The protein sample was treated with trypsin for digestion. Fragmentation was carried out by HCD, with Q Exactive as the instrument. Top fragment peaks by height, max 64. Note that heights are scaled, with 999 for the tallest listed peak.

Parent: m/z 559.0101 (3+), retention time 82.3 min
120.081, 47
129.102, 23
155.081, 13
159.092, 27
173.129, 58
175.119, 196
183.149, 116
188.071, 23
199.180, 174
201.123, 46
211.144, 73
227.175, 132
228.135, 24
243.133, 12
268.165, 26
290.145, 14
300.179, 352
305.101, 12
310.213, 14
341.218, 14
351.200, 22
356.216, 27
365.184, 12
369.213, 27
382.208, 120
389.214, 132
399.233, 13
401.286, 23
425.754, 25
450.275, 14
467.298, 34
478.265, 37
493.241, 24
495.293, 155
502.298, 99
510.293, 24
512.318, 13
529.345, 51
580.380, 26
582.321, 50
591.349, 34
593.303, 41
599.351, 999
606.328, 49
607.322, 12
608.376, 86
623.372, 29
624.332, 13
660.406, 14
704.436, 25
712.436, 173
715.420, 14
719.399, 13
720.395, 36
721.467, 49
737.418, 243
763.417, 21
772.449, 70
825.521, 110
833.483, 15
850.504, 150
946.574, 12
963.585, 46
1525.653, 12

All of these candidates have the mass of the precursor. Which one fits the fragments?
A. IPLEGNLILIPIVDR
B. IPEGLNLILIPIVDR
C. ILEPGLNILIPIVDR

C: ILEPGLNILIPIVDR. b and y ions matched to peaks: 14 for A, 14 for B and 16 for C.

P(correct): 99%
Fragment assignments: 599.351 is y_5 | 300.179 is y_5^2 | 737.418 is b_7 | 175.119 is y_1 | 199.180 is a_2 | 712.436 is y_6 | 495.293 is int PGLNI | 850.504 is b_8 | 227.175 is b_2 | 389.214 is y_3 | 382.208 is int PGLN | 183.149 is int IP-CO | 825.521 is y_7 | 502.298 is y_4 | 608.376 is int PGLNIL | 211.144 is int IP | 582.321 is y_5-NH3 | 963.585 is b_9 | 720.395 is b_7-NH3 | 623.372 is b_6 | 356.216 is b_3 | 268.165 is int PGL | 510.293 is b_5 | 228.135 is int LN | 833.483 is b_8-NH3 | 341.218 is int LNI | 660.406 is y_12^2 | 310.213 is int PIV | 290.145 is y_2 | 155.081 is int PG | 243.133 is int LE